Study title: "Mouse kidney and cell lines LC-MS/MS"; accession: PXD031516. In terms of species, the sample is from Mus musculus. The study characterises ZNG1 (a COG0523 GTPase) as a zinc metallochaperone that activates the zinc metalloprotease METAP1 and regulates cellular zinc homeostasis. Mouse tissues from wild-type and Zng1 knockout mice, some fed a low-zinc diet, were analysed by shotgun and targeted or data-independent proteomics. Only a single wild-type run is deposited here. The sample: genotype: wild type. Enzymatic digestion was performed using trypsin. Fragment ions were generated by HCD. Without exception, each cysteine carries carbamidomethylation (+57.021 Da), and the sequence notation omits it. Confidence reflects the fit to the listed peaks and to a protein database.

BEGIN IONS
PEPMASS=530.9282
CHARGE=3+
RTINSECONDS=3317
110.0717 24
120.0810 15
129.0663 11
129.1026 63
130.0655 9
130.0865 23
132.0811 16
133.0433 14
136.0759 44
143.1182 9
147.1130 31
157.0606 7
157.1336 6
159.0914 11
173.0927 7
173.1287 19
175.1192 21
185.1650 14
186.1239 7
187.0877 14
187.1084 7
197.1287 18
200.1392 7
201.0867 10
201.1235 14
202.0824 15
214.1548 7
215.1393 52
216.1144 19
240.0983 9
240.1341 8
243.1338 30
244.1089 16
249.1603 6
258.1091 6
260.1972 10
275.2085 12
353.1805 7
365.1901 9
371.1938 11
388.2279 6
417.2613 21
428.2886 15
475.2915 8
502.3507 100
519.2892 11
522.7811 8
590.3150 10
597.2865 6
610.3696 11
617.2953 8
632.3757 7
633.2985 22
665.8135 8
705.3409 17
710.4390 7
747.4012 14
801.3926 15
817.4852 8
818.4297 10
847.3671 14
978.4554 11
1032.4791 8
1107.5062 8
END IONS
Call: LEQLECLDDAEKK (0.99)
Mods: only the fixed ones
Chemical formula: C66H111N17O26S
Mass error: +1.3 ppm
Intensity explained: 33%
Taxon: Mus musculus
Neutral mass: 1589.763 Da
Peaks accounted for:
- 129.1026: y1-18
- 130.0865: y1-17
- 133.0433: immonium C(cam)
- 147.1130: y1
- 215.1393: a2
- 243.1338: b2
- 275.2085: y2
- 353.1805: y6^2+
- 371.1938: b3
- 475.2915: y4
- 590.3150: y5
- 665.8135: y11-18^2+
- 705.3409: y6
- 801.3926: y7-17
- 818.4297: y7
- 978.4554: y8
- 1107.5062: y9